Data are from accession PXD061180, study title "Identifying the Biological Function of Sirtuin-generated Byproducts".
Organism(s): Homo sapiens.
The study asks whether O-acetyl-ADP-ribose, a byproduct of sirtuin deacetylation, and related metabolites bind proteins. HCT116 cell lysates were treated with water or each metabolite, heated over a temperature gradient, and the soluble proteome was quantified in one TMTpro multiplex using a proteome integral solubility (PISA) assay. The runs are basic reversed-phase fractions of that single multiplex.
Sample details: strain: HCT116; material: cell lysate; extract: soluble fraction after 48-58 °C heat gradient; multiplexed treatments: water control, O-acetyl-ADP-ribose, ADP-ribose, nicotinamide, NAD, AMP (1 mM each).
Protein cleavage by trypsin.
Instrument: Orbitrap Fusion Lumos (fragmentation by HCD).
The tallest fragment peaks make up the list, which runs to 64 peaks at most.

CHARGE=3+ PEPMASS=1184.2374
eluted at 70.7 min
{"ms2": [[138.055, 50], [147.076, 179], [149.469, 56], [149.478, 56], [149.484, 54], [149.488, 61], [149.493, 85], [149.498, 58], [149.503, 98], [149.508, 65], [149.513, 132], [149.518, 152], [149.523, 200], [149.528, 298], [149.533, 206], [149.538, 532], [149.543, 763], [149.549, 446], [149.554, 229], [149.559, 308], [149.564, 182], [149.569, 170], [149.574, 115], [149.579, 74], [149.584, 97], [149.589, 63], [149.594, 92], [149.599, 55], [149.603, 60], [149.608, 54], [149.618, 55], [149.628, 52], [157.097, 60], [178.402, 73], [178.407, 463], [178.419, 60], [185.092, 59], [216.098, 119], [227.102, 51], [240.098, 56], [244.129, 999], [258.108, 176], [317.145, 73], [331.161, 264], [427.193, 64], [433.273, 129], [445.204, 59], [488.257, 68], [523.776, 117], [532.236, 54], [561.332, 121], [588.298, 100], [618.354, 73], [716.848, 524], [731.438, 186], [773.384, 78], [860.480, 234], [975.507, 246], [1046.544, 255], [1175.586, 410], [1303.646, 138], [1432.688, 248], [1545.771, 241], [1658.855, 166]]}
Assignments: 147.076: y1, 227.102: y2-NH3, 244.129: y2, 317.145: int SQT, 331.161: y3, 433.273: b1, 445.204: int QSQT, 561.332: b2, 618.354: b3, 731.438: b4, 860.480: b5, 975.507: b6, 1046.544: b7, 1175.586: b8, 1303.646: b9, 1432.688: b10, 1545.771: b11, 1658.855: b12
Proposed peptide: [+304.2071]-QQGLEDAEQELLSDDASSVSQIQSQTQSPQ
Certainty: very high, 99%
Modifications: a TMTpro tag on the N-terminus
Elemental formula: C139[13C]7H237N39[15N]2O61
Theoretical neutral mass: 3549.6879 Da
Precursor mass error: +0.7 ppm
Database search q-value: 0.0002
Protein: Gamma-adducin (ADD3, Q9UEY8)
Protein positions: 573-602
Taxon: Homo sapiens
Observed mass: 3549.690 Da